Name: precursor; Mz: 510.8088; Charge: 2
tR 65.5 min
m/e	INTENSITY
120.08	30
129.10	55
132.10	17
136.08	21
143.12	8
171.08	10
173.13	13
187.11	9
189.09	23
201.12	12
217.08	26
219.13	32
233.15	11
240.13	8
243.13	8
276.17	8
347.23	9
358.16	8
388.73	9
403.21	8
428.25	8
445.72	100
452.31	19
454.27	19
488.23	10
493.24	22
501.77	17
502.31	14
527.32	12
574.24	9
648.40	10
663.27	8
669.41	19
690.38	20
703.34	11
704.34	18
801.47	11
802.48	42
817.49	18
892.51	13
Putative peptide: KEGIVFKSL
How sure: near certain, 99%
PTMs: none | Chemical formula: C48H81N11O13 | Calculated mass: 1019.6015 Da | Precursor error: +1.5 ppm | Share of listed intensity explained: 25% | Protein's organism: Homo sapiens | Observed mass: 1019.603 Da
Peak assignments:
y1: 132.10
y2: 219.13
y3: 347.23
y8: 892.51
b4: 428.25
b5: 527.32
b7: 802.48
y2-H2O: 201.12
b2-H2O: 240.13
imm. F: 120.08

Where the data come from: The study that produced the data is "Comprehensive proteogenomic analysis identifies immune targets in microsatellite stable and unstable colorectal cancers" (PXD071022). The sample analysed here came from Homo sapiens. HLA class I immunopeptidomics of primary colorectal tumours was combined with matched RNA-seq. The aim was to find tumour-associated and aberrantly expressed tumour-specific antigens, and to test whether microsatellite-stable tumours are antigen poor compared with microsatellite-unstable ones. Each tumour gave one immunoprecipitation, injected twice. Recorded for this sample: material: primary tumor tissue (colon); clinical group: colorectal adenocarcinoma; extract: HLA class I peptides (W6/32 immunoprecipitation). Digestion: none; peptides measured without protease treatment. What were the spectra measured on? Orbitrap Ascend.